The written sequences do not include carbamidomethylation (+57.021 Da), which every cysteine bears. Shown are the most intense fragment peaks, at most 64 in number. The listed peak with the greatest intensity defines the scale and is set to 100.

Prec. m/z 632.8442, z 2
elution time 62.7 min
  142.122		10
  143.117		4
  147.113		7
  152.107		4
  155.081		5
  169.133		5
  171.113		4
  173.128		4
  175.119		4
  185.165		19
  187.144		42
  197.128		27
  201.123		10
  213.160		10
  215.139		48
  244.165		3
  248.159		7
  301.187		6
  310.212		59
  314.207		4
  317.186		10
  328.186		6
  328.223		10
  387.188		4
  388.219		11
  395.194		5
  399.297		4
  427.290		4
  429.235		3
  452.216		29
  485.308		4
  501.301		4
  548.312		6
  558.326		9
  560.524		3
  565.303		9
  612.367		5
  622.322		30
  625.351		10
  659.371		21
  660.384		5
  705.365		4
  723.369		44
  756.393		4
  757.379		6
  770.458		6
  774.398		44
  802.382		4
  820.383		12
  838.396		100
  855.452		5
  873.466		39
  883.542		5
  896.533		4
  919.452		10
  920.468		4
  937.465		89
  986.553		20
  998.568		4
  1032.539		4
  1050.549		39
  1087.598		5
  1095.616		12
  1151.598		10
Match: LTLVDTGIGM(ox)TK (confidence 50%) or LTIVDTGIGM(ox)TK (confidence 50%)
Mass alone cannot separate the I and L versions.
Marked peaks for the leading candidate: 147.113 [y1]; 248.159 [y2]; 395.194 [y3]; 452.216 [y4]; 565.303 [y5]; 622.322 [y6]; 723.369 [y7]; 838.396 [y8]; 937.465 [y9]; 1050.549 [y10]; 1151.598 [y11]; 215.139 [b2]; 328.223 [b3]; 427.290 [b4]; 388.219 [y4-CH4SO]; 501.301 [y5-CH4SO]; 558.326 [y6-CH4SO]; 659.371 [y7-CH4SO]; 705.365 [y7-H2O]; 774.398 [y8-CH4SO]; 820.383 [y8-H2O]; 873.466 [y9-CH4SO]; 919.452 [y9-H2O]; 986.553 [y10-CH4SO]; 1032.539 [y10-H2O]; 1087.598 [y11-CH4SO]; 197.128 [b2-H2O]; 310.212 [b3-H2O]; 625.351 [b6-H2O]; 187.144 [a2]; 399.297 [a4]; 143.117 [internal GI-CO]; 171.113 [internal GI]; 185.165 [internal LV-CO]; 213.160 [internal LV]; 314.207 [internal TLV]; 328.186 [internal LVD]; 387.188 [internal DTGI]; 429.235 [internal TLVD]

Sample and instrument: Organism(s): Homo sapiens. The sample: strain: NB4; material: cells; medium: RPMI-1640; method: label-free nanoLC-MS/MS, Q Exactive, Top10 HCD. The technique used to fragment the peptides was HCD.